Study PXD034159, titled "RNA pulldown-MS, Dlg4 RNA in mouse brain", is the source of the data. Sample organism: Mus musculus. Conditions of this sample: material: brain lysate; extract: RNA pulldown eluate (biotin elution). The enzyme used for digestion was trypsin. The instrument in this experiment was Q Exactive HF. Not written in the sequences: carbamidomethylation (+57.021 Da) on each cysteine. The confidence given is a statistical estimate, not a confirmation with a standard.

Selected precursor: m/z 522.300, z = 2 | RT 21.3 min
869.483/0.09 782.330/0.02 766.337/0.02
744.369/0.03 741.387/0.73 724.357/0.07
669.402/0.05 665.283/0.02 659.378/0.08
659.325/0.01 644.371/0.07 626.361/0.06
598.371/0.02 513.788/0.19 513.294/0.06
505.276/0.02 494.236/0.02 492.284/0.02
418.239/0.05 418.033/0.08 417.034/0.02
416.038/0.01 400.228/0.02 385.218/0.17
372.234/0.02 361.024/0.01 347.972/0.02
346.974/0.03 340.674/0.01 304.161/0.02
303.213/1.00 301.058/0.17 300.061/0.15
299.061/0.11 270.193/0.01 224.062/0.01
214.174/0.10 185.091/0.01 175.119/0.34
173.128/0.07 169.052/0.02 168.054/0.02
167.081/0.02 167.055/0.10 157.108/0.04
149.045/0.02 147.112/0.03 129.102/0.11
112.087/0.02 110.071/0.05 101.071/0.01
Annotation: 175.119: y1 +R, 303.213: y2 +K, 418.239: y3 +D, 270.193: b2 +RL, 626.361: b5 +NEL, 741.387: b6 +D, 869.483: b7 +K, 157.108: y1-H2O, 400.228: y3-H2O, 724.357: b6-NH3, 513.294: prec-H2O++, 513.788: prec-NH3++, 112.087: R-NH3 immonium
Rank 1: RLNELDKR
Estimated confidence: fairly confident
Also possible: -
Chemical formula: C43H78N16O14
Calculated mass: 1042.5883 Da
Observed mass: 1042.585 Da